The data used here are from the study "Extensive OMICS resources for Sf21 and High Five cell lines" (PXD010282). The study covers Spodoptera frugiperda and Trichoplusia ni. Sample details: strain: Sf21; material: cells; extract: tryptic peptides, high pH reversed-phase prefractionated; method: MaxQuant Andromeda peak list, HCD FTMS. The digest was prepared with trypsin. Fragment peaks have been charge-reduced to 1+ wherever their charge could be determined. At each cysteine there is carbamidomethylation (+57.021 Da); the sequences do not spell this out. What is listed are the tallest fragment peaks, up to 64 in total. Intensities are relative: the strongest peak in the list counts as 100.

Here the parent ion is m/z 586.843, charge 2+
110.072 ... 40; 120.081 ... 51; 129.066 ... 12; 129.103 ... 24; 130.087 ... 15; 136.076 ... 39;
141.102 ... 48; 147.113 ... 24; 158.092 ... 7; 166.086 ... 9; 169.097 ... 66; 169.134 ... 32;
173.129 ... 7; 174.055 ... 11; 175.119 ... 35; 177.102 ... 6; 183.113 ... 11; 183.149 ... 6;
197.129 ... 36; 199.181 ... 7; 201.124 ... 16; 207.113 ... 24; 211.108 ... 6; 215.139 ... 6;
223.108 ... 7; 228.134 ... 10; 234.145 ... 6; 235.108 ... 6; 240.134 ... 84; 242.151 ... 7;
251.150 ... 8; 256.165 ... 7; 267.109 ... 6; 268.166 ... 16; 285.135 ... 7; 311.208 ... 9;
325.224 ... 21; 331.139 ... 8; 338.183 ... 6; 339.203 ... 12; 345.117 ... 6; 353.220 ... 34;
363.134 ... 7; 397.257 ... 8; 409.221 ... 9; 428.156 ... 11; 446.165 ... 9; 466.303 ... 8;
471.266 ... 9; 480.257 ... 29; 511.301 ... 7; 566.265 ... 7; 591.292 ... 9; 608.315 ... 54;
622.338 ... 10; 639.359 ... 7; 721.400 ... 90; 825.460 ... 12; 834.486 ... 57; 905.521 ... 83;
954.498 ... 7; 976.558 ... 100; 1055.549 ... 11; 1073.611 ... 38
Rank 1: VPAALLQAAYR (firm, 99%)
Modified residues: none
Monoisotopic mass: 1171.6713 Da
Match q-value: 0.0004
Neutral mass: 1171.671 Da
Peak labels:
  175.119 y1
  338.183 y2
  409.221 y3
  480.257 y4
  608.315 y5
  721.400 y6
  834.486 y7
  905.521 y8
  976.558 y9
  1073.611 y10
  197.129 b2
  268.166 b3
  339.203 b4
  158.092 y1-NH3
  591.292 y5-NH3
  169.134 a2
  311.208 a4
  141.102 internal PA-CO
  169.097 internal PA
  207.113 internal AY-CO
  235.108 internal AY
  240.134 internal PAA
  242.151 internal LQ
  256.165 internal AAL
  353.220 internal PAAL
  466.303 internal PAALL
  136.076 immonium Y